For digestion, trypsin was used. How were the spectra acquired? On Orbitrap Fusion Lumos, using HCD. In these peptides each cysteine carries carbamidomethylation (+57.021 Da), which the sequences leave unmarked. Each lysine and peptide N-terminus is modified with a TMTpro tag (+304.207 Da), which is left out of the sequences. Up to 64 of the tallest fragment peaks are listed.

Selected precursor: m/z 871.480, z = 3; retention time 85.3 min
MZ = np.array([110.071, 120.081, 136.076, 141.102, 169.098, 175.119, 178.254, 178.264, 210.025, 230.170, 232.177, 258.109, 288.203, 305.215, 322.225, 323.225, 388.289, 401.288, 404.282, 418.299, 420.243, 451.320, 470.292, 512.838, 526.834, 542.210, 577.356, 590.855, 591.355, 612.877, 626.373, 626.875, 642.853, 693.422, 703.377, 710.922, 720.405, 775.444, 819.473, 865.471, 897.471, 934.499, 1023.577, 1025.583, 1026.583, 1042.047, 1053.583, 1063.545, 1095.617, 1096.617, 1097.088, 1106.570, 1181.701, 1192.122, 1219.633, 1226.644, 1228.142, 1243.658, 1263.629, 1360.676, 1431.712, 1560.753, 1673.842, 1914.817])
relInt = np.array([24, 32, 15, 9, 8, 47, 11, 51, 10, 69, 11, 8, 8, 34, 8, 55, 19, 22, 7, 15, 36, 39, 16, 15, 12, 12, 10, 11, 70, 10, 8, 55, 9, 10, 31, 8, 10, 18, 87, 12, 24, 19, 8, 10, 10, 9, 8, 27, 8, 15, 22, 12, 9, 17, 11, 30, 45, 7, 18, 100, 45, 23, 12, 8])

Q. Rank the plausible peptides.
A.
- DSKLEAPAEEDVW(+3.99)EILR: 90%

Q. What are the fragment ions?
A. y1 at 175.119, y2 at 288.203, y3 at 401.288, y5 at 720.405, y6 at 819.473, y7 at 934.499, y8 at 1063.545, y10 at 1263.629, y11 at 1360.676, y12 at 1431.712, y13 at 1560.753, y14 at 1673.842, y15^2 at 1053.583, y16^2 at 1097.088, b1 at 420.243, b3^2 at 470.292, b4^2 at 526.834, b5 at 1181.701, b5^2 at 591.355, b6^2 at 626.875, b8^2 at 710.922, b9^2 at 775.444, b11^2 at 897.471, b13^2 at 1042.047, b14^2 at 1106.570, y5-NH3 at 703.377, precursor-H2O^3 at 865.471, int. AP-CO at 141.102, int. AP at 169.098, int. PAEED at 542.210, cleaved tag at 305.215

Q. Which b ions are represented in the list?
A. b1, b3, b4, b5, b6, b8, b9, b11, b13 and b14.

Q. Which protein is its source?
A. Myosin-binding protein C, cardiac-type (Mybpc3, O70468), residues 306 to 322.

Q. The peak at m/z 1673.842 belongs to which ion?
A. What appears at m/z 1673.842 is y14, namely the last 14 residues (LEAPAEEDVWEILR), charge 1+.